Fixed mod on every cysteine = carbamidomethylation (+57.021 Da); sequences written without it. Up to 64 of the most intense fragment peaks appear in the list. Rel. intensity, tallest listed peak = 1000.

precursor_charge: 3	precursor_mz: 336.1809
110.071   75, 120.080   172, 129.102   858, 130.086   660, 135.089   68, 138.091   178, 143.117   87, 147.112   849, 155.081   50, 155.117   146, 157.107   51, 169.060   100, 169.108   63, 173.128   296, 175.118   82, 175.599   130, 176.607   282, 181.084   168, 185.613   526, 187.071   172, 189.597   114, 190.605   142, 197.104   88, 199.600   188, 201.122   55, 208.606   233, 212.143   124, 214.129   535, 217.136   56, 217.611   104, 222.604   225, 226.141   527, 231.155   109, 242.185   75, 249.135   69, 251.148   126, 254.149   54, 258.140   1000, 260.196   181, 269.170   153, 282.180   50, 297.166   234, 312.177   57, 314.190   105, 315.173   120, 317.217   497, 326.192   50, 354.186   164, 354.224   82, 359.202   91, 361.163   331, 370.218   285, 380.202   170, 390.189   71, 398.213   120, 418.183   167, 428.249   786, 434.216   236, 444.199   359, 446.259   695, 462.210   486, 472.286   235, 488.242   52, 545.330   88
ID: RGM[Oxidation]TVEGLK, probability 99%
Monoisotopic mass: 1005.5277 Da
Error: -6.8 ppm
Share of listed intensity explained: 55%
From protein: Bifunctional glutamate/proline--tRNA ligase (EPRS1, P07814)
Residues: 464-472
Organism: Homo sapiens
Residues the ladder does not order: R1-G2
Fragment ions:
129.10,y1-18
130.09,y1-17
147.11,y1
169.06,internal EG-18
173.13,internal TV-28
181.08,b3^2+
187.07,internal EG
197.10,b2-17
201.12,internal TV
214.13,b2
222.60,b4-18^2+
242.19,y2-18
260.20,y2
297.17,b3-64
317.22,y3
361.16,b3
398.21,b4-64
428.25,y4-18
434.22,a4
444.20,b4-18
446.26,y4
462.21,b4
545.33,y5

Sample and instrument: The sample derives from Homo sapiens. Peptides were produced with trypsin as the protease. Dissociation method: HCD.